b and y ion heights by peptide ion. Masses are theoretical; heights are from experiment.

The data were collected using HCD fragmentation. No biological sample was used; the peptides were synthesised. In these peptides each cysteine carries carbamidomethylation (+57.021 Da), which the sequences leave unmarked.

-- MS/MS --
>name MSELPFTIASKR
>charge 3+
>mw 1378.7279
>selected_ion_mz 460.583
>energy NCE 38
Ion m/z   I(rel)    Ion
175.119   33.0      y1
219.080   11.0      b2
231.145   2.0       y4^2+
287.687   3.0       y5^2+
303.214   5.0       y2
338.211   3.0       y6^2+
348.122   12.0      b3
390.246   20.0      y3
411.745   6.0       y7^2+
460.272   34.0      y8^2+
461.206   6.0       b4
461.283   77.0      y4
516.814   4.0       y9^2+
558.259   2.0       b5
574.367   50.0      y5
675.415   100.0     y6
822.483   54.0      y7
919.536   100.0     y8
1032.620  6.0       y9

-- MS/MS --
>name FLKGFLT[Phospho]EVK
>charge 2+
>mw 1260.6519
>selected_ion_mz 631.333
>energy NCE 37
Ion m/z   I(rel)    Ion
147.113   93.0      y1
246.181   100.0     y2
261.160   40.0      b2
375.224   10.0      y3
446.276   41.0      b4
593.345   14.0      b5
873.412   18.0      y7
1001.507  20.0      y8

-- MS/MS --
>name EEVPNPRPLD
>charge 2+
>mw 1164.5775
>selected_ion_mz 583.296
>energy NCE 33
Ion m/z   I(rel)    Ion
259.092   56.0      b2
344.182   3.0       y3
358.161   6.0       b3
404.719   41.0      y7^2+
454.253   5.0       y8^2+
500.283   1.0       y4
597.336   38.0      y5
711.378   10.0      y6
808.431   100.0     y7
822.410   1.0       b7
907.500   6.0       y8

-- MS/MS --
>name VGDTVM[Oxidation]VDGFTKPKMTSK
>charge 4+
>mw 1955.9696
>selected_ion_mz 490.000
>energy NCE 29
Ion m/z   I(rel)    Ion
147.113   39.0      y1
157.097   9.8       b2
234.145   21.9      y2
272.124   9.8       b3
335.193   4.9       y3
373.172   17.1      b4
413.885   4.9       y11^3+
472.240   39.0      b5
495.920   12.2      y13^3+
528.942   9.8       y14^3+
534.299   7.3       y9^2+
562.625   7.3       y15^3+
562.810   65.9      y10^2+
600.967   4.9       y16^3+
619.276   17.1      b6
619.974   17.1      y17^3+
620.324   100.0     y11^2+
669.858   68.3      y12^2+
691.381   31.7      y6
718.344   9.8       b7
743.376   51.2      y13^2+
746.379   7.3       b14^2+
792.910   7.3       y14^2+
819.476   4.9       y7
920.523   4.9       y8

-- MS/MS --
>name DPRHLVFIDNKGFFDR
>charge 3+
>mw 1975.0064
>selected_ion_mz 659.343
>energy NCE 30
Ion m/z   I(rel)    Ion
175.119   23.8      y1
310.169   9.5       b5^2+
359.703   14.3      b6^2+
385.203   14.3      y6^2+
433.238   9.5       b7^2+
437.214   9.5       y3
442.225   38.1      y7^2+
489.780   19.1      b8^2+
499.738   9.5       y8^2+
547.293   4.8       b9^2+
556.280   9.5       y9^2+
584.283   14.3      y4
619.331   4.8       b5
629.814   14.3      y10^2+
641.304   100.0     y5
718.399   4.8       b6
769.399   9.5       y6
843.941   9.5       b14^2+
883.442   14.3      y7
978.552   23.8      b8
998.469   19.1      y8
1111.553  4.8       y9

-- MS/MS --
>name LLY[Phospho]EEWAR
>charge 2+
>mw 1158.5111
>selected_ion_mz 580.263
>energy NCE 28
Ion m/z   I(rel)    Ion
175.119   6.0       y1
227.175   15.0      b2
246.156   6.0       y2
432.235   10.0      y3
470.205   8.0       b3
523.721   39.0      y7^2+
561.278   10.0      y4
599.248   2.0       b4
690.321   19.0      y5
728.290   2.0       b5
933.350   100.0     y6
1046.434  24.0      y7

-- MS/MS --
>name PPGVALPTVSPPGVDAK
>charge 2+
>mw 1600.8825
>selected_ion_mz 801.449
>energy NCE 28
Ion m/z   I(rel)    Ion
147.113   11.0      y1
195.113   2.0       b2
218.150   39.0      y2
252.134   9.0       b3
333.177   22.0      y3
351.203   38.0      b4
422.240   30.0      b5
432.245   4.0       y4
489.267   3.0       y5
534.290   4.0       y11^2+
535.324   82.0      b6
586.320   15.0      y6
590.832   1.0       y12^2+
632.377   2.0       b7
683.372   77.0      y7
733.424   4.0       b8
752.922   20.0      y16^2+
770.404   28.0      y8
832.493   23.0      b9
869.473   4.0       y9
919.525   45.0      b10
970.520   5.0       y10
1067.573  100.0     y11
1170.652  3.0       b13
1180.657  14.0      y12
1251.694  14.0      y13
1269.720  7.0       b14
1384.747  14.0      b15
1407.784  3.0       y15
1455.784  3.0       b16
1504.837  1.0       y16

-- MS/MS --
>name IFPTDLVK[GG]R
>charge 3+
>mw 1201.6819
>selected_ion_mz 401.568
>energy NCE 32
Ion m/z   I(rel)    Ion
175.119   22.0      y1
261.160   16.0      b2
315.208   1.0       y4^2+
417.257   38.0      y2
471.772   21.0      y7^2+
516.325   37.0      y3
545.306   1.0       y8^2+
574.287   2.0       b5
629.409   41.0      y4
744.436   77.0      y5
845.484   100.0     y6
942.537   3.0       y7